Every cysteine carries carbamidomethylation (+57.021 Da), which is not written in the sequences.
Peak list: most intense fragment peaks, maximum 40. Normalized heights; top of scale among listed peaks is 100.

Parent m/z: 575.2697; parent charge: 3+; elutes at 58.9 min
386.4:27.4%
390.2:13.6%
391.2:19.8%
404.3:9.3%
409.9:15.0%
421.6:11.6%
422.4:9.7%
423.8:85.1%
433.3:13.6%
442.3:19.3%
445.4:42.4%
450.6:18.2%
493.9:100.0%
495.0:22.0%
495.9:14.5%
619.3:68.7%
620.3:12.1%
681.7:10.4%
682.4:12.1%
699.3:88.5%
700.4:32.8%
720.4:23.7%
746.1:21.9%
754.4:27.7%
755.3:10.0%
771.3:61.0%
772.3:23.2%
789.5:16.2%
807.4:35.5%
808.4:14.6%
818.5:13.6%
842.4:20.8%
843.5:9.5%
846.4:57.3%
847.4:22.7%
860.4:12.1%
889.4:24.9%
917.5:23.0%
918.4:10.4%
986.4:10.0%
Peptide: HNVAGGYFASTADAQSK
How sure: very strong
Modifications: none; Molecular formula: C74H110N22O26; Theoretical neutral mass: 1722.7962 Da; Backbone bonds with an ion: 9 of 16; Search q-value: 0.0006; Protein's organism: Bdellovibrio bacteriovorus; Measured neutral mass: 1722.787 Da; Residues the ladder does not order: H1-Y7, A12-D13
Peak assignments: 433.3 (y4), 619.3 (y6), 720.4 (y7), 807.4 (y8), 404.3 (y8(2+)), 699.3 (b7), 846.4 (b8), 423.8 (b8(2+)), 917.5 (b9), 681.7 (b14(2+)), 746.1 (b15(2+)), 789.5 (b16(2+)), 860.4 (y9-H2O), 493.9 (b10-H2O(2+)), 620.3 (y6 13C), 700.4 (b7 13C), 808.4 (y8 13C), 847.4 (b8 13C), 918.4 (b9 13C)

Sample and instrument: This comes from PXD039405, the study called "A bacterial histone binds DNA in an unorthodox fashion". Sample conditions: organism: Bdellovibrio bacteriovorus; material: cells; extract: sucrose gradient top fraction (soluble cytosolic proteins); method: LTQ Orbitrap Velos, CID, 120 min stepped gradient. Digestion: trypsin. Fragmentation type: CID. Fragment masses are of low resolution, good to about 0.5 m/z.